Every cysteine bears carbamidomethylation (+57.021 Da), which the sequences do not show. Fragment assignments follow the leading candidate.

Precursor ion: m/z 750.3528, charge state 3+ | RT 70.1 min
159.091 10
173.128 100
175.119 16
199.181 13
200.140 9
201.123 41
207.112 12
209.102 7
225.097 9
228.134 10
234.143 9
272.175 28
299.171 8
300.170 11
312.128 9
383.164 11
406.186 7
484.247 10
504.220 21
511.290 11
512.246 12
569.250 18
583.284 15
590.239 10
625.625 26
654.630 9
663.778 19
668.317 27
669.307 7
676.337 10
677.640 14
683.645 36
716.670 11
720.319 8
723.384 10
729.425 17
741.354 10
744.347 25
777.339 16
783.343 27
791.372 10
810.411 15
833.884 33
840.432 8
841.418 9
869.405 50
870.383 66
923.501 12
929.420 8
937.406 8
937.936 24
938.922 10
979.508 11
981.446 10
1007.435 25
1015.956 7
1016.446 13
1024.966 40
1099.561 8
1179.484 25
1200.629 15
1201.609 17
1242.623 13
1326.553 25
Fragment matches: 175.12 (y1 +R); 406.19 (y3 +AC); 569.25 (y4 +Y); 668.32 (y5 +V); 783.34 (y6 +D); 870.38 (y7 +S); 1007.44 (y8 +H); 504.22 (y8++); 1179.48 (y10 +GD); 590.24 (y10++); 1326.55 (y11 +F); 663.78 (y11++); 720.32 (y12++ +I); 777.34 (y13++ +N); 833.88 (y14++ +L); 869.41 (y15++ +A); 937.94 (y16++ +H); 981.45 (y17++ +S); 1024.97 (y18++ +S); 683.65 (y18+++); 716.67 (y19+++ +V); 201.12 (b2 +TV); 512.25 (b5 +SSH); 583.28 (b6 +A); 810.41 (b8 +LN); 923.50 (b9 +I); 1242.62 (b12 +FGD); 791.37 (b15++ +HSD); 929.42 (y16-NH3++); 1015.96 (y18-H2O++); 1016.45 (y18-NH3++); 173.13 (a2); 744.35 (p-H2O+++); 200.14 (internal-LN-CO); 209.10 (internal-HA); 225.10 (internal-SH); 228.13 (internal-LN); 299.17 (internal-ALN); 312.13 (internal-SSH); 383.16 (internal-SSHA)
Possible identities:
* TVSSHALNIFGDHSDVYACR: 99%
PTMs: only the fixed ones
Calculated monoisotopic mass: 2248.0331 Da
Bonds covered: 17 of 19
Observed mass: 2248.037 Da
Stretches of unproven order: G11-D12, A18-C19

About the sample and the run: Protein cleavage by trypsin.